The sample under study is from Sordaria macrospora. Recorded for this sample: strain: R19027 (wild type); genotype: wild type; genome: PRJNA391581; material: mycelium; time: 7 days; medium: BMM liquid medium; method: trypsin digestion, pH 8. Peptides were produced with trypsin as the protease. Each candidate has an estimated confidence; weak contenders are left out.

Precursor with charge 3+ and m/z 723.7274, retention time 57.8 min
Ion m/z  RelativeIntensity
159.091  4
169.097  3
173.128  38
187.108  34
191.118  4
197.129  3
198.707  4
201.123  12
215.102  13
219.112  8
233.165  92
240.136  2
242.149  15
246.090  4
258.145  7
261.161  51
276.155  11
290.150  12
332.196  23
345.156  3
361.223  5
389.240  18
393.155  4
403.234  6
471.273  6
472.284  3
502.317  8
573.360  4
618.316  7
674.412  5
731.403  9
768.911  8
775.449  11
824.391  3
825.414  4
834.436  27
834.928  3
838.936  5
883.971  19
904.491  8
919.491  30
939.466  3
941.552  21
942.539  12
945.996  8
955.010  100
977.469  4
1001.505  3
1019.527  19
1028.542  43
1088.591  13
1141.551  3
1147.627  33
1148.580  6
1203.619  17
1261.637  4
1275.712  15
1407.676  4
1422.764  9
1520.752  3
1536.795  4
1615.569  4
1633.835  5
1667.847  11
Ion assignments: y2 (276.155), y3 (389.240), y4 (502.317), y5 (573.360), y6 (674.412), y7 (775.449), y8 (904.491), y9 (1019.527), y10 (1147.627), y11 (1275.712), y12 (1422.764), y13^2+ (768.911), y15^2+ (883.971), y16^2+ (919.491), y17^2+ (955.010), y18^2+ (1028.542), b2 (261.161), b3 (332.196), b4 (403.234), b15 (1667.847), b15^2+ (834.436), y2-H2O (258.145), y9-H2O (1001.505), y17-H2O^2+ (945.996), b15-H2O^2+ (825.414), a2 (233.165), FA-CO internal (191.118), FA internal (219.112), AAV internal (242.149), MN internal (246.090), FAA internal (290.150), VMN internal (345.156)
Rank 1: IFAAVMNFKKDETTALLEK
How sure: 0.99
Alternative assignments: nothing close
Mods: none; Chemical formula: C99H161N23O29S; Monoisotopic mass: 2168.1551 Da; Error: +2.4 ppm; Bond coverage: 16 of 18; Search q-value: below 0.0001; Observed mass: 2168.160 Da